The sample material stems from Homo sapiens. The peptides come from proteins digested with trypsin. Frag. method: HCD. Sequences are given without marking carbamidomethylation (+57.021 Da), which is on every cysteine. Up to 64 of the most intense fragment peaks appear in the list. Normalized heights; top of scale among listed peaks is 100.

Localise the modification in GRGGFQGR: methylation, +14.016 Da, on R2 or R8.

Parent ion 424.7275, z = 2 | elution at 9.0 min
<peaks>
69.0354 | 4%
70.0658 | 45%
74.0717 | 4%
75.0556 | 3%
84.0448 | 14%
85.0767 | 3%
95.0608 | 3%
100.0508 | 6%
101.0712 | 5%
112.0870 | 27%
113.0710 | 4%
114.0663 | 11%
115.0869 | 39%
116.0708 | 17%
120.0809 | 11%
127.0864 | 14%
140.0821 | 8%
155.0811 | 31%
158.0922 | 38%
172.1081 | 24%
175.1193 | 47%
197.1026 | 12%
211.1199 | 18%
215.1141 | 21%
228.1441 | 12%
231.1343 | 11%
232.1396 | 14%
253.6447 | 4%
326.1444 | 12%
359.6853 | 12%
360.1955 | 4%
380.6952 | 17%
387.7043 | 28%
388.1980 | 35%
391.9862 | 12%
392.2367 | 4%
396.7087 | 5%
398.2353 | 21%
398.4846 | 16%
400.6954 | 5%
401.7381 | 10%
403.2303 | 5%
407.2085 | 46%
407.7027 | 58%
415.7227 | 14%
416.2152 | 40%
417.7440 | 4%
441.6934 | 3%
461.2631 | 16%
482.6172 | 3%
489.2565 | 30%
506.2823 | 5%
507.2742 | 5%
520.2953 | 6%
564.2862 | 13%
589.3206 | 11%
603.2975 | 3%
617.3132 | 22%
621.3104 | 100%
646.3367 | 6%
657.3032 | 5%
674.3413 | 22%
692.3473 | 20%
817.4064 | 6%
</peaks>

The site is R2: GR(me)GGFQGR. y(1) at 175.1193, b(5) at 489.2565 and y(6) at 621.3104 can be matched with the modification on R2, but not with it on R8.

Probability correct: 99%
Fragment matches:
- y(6), 621.3104
- y(1), 175.1193
- precursor-NH3^2, 416.2152
- y(1)-NH3, 158.0922
- b(5), 489.2565
- y(7)-NH3^2, 387.7043
- immonium R-NH3, 112.0870
- b(6), 617.3132
- b(7), 674.3413
- y(2)-NH3, 215.1141
- b(2)-NH3, 211.1199
- a(5), 461.2631
- immonium Q-NH3, 84.0448
- precursor-H2O^2, 415.7227
- y(2), 232.1396
- y(5), 564.2862
- b(2), 228.1441
- a(6), 589.3206
- immonium F, 120.0809
- a(7), 646.3367
- b(7)-NH3, 657.3032
- y(4), 507.2742
- immonium Q, 101.0712
- y(3), 360.1955